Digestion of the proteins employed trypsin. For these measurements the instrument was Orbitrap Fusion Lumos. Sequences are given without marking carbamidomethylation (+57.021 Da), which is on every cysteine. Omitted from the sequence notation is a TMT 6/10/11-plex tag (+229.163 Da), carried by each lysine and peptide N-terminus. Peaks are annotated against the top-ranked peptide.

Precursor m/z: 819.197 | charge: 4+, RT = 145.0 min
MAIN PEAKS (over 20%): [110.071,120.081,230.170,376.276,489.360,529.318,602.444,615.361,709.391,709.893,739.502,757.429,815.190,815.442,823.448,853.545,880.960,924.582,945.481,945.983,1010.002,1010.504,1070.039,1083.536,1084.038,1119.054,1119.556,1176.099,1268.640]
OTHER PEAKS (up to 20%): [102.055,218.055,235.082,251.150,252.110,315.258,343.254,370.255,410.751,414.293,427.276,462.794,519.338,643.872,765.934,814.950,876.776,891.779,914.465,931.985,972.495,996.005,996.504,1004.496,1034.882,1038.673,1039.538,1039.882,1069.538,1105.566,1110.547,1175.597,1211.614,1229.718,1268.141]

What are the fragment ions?
* 1010.50 = b14++ iso1
* 489.36 = y2+
* 1119.56 = b16++ iso1
* 1010.00 = b14++
* 376.28 = y1+
* 1084.04 = b15++ iso1
* 602.44 = y3+
* 880.96 = b12++
* 1119.05 = b16++
* 945.98 = b13++ iso1
* 120.08 = imm. F
* 110.07 = imm. H
* 1083.54 = b15++
* 615.36 = b7++
* 230.17 = cleaved tag
* 709.89 = b9++ iso1
* 529.32 = b3+
* 945.48 = b13++
* 709.39 = b9++
* 823.45 = b11++
* 1176.10 = b17++ iso1
* 757.43 = b5+
* 739.50 = y4+
* 853.55 = y5+
* 924.58 = y6+
* 370.26 = y4++
* 765.93 = b10++
* 1175.60 = b17++
* 643.87 = b8++
* 343.25 = b1+
* 814.95 = y12++
* 252.11 = NH internal
* 1110.55 = b16-NH3++
* 1268.14 = b19++
* 427.28 = y5++
* 519.34 = y7++
* 1229.72 = b7+
* 251.15 = HL internal
* 102.06 = imm. E
* 414.29 = b2+
* 315.26 = a1+
* 462.79 = y6++

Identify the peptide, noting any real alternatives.
LADIDKDGMLDDEEFALANHLIK
Match confidence: 0.99
Alternatives: none

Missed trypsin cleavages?
Count: 1. Location: after K6.

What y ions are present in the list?
y1, y2, y3, y4, y5, y6, y7 and y12.

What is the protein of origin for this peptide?
EH domain containing 3 (EHD3, A0ABI7WSP7), residues 487 to 509.